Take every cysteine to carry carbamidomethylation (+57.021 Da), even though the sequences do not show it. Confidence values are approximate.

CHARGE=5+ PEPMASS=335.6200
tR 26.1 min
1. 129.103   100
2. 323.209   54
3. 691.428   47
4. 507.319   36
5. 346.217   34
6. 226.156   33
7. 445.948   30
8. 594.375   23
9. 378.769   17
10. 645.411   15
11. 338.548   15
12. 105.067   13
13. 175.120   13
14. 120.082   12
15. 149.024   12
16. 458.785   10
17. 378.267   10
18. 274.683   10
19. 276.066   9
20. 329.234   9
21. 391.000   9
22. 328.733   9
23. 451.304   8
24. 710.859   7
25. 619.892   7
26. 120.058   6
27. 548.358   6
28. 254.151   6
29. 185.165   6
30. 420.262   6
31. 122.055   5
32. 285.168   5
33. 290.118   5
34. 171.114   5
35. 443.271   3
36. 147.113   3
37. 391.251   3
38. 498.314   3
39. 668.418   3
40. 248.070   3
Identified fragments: y(1)-18 (129.103); y(3)-18 (323.209); y(6) (691.428); y(9)(2+) (507.319); y(6)(2+) (346.217); y(2)-18 (226.156); y(12)(3+) (445.948); y(5) (594.375); internal-PKPPKP (645.411); y(9)(3+) (338.548); internal-KPPK (451.304); y(11)(2+) (619.892); internal-PKPPK (548.358); internal-PKPP (420.262); y(3)(2+) (171.114); y(1) (147.113); y(12)(2+) (668.418)
Plausible peptides:
* IPKPPKPPKPPRPPK [secure]
Modified residues: none
Chemical formula: C81H136N22O16
Monoisotopic mass: 1673.0505 Da
Precursor mass error: +7.8 ppm
Neutral mass: 1673.064 Da
Residues the ladder does not order: I1-K3, P5-K6, P7-K9, P11-R12

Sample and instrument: Material from Homo sapiens was analysed. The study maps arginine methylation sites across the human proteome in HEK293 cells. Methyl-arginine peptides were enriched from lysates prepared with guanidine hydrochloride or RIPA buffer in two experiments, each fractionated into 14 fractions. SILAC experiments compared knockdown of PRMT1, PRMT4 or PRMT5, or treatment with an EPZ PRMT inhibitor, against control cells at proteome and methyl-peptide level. Experimental condition: strain: HEK293; material: cells; fraction: 12. Protein digestion was performed with trypsin. Fragmentation = HCD.